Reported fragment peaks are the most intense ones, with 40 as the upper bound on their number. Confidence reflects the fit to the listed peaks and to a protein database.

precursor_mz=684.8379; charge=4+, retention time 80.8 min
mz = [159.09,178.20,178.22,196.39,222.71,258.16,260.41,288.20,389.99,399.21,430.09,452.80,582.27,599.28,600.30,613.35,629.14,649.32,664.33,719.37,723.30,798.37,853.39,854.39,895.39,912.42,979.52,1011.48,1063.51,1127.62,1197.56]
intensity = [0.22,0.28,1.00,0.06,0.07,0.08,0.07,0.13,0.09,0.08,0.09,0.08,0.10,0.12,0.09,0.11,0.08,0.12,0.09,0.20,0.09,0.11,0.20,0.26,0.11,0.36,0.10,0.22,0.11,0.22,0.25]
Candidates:
1) GIWHNDNK(gg)TFLVWVNEEDHLR: good
Modified residues: a diglycine remnant of ubiquitin on K8; Cleavages seen: 5 of 20; Protein match: Creatine kinase B-type (CKB, P12277); Observed mass: 2735.322 Da; Order not shown by the fragments: G1-V12, E16-H19, L20-R21
Peak identities: 159.09 (W immonium), 288.20 (y2), 582.27 (b9-NH3^2+), 599.28 (y9^2+), 798.37 (y6), 895.39 (y7-NH3), 912.42 (y7), 1011.48 (y8), 1197.56 (y9)

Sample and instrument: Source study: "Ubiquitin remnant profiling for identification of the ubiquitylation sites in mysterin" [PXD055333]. The sample material stems from Homo sapiens. Sample details: strain: HEK293T; material: cells; genotype: mysterin RZ finger mutant (H4509A) overexpression; extract: K-ε-GG ubiquitin remnant peptide enrichment. Cleaved with trypsin. Instrument = Orbitrap Fusion Lumos; fragmentation = HCD.